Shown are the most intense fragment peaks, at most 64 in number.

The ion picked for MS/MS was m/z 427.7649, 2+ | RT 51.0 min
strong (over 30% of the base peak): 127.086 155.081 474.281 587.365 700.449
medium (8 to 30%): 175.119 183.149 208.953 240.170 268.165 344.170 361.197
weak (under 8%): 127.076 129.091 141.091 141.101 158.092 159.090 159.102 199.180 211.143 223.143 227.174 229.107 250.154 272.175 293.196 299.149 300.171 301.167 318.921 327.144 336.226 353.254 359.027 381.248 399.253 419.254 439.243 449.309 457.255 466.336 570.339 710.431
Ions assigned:
y4+ 587.365
b2+ 155.081
y3+ 474.281
a2+ 127.086
y5+ 700.449
y2+ 361.197
y1+ 175.119
b3+ 268.165
a3+ 240.170
y2-NH3+ 344.170
internal-PI-CO 183.149
a4+ 353.254
internal-IL-CO 199.180
imm. W 159.090
b4+ 381.248
internal-LW 300.171
y3-NH3+ 457.255
y1-NH3+ 158.092
internal-IL 227.174
b3-H2O+ 250.154
y4-NH3+ 570.339
internal-LW-CO 272.175
internal-PI 211.143
y6++ 399.253
p-NH3++ 419.254
Top hit: GPILLWR (0.80); alternatively GPLILWR (0.20)
Leucine and isoleucine cannot be told apart here.

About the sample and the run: The sample derives from Homo sapiens. The digesting enzyme was trypsin. Acquired with HCD fragmentation.